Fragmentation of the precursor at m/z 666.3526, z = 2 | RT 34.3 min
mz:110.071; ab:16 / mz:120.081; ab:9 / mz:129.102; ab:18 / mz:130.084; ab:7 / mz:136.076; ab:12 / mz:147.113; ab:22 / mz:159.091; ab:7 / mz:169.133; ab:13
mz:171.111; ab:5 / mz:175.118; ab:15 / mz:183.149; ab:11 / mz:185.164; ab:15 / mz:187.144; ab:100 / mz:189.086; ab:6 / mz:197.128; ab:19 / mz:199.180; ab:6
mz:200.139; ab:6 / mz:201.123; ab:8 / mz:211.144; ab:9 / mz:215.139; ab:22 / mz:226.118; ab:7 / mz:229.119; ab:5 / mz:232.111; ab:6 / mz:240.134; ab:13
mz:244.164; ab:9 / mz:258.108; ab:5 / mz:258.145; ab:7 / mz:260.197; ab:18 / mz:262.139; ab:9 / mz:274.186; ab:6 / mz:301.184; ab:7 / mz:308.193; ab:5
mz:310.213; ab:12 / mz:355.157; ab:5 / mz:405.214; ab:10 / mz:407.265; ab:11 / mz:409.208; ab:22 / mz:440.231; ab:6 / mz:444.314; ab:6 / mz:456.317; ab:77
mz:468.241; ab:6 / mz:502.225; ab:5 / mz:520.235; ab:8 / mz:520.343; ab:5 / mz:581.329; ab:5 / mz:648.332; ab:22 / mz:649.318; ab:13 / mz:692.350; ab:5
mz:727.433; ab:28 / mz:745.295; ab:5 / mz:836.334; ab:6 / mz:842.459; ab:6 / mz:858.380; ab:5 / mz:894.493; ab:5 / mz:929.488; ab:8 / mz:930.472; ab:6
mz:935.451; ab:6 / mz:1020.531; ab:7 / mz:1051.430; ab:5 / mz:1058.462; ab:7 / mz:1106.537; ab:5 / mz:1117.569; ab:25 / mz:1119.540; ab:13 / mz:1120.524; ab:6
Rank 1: TISTSDPADALIK
Assignment confidence: near certain, 99%
Modifications: none | Elemental formula: C57H98N14O22 | Precursor mass error: -5.5 ppm | Matched intensity: 38%
Peak identities: y1 = 147.113; y2 = 260.197; y4 = 444.314; y7 = 727.433; y8 = 842.459; y9 = 929.488; y11 = 1117.569; b2 = 215.139; y1-H2O = 129.102; y1-NH3 = 130.084; b2-H2O = 197.128; a2 = 187.144; internal ADA = 258.108; internal PADA = 355.157; internal PADAL = 468.241; internal PADALI = 581.329

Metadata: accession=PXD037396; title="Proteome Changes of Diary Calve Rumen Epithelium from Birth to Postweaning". The sample under study is from Bos taurus. Experimental condition: strain: Holstein; material: rumen epithelium. enzyme=trypsin. Recorded with HCD fragmentation (instrument: Q Exactive HF).